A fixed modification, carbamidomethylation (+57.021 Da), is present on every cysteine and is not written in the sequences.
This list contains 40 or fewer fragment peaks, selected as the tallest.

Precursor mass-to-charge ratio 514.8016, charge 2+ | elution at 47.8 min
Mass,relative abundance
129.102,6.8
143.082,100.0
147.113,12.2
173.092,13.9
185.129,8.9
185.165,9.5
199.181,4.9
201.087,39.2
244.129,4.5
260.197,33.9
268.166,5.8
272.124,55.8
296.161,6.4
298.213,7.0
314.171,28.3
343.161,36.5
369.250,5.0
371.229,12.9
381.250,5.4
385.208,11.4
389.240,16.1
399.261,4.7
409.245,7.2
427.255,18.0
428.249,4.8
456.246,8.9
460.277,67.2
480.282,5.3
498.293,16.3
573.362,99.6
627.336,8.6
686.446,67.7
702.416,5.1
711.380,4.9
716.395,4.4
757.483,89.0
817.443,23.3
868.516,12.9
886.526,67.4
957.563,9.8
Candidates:
1. AAEAIIAELK	very strong
Modified residues: none; Chemical formula: C46H81N11O15; Monoisotopic mass: 1027.5914 Da; Intensity explained: 89%; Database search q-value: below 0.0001; Neutral mass: 1027.589 Da
Labelled peaks:
129.102	y1-H2O
143.082	b2
147.113	y1
173.092	internal-AE-CO
185.129	internal-AI
201.087	internal-AE
244.129	a3
260.197	y2
272.124	b3
296.161	internal-EAI-H2O
298.213	internal-AII
314.171	internal-EAI
343.161	b4
369.250	internal-AIIA
371.229	y3-H2O
385.208	internal-AEAI
389.240	y3
427.255	internal-EAII
428.249	a5
456.246	b5
460.277	y4
573.362	y5
686.446	y6
757.483	y7
868.516	y8-H2O
886.526	y8
957.563	y9

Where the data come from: The study covers Sulfurospirillum multivorans and Sulfurospirillum cavolei NBRC 109482. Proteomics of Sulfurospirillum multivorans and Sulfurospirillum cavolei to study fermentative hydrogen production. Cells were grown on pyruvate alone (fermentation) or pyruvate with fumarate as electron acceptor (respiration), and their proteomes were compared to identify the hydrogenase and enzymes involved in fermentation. The proteins were cleaved with trypsin. The measurements used Orbitrap Fusion as the mass spectrometer and HCD for fragmentation.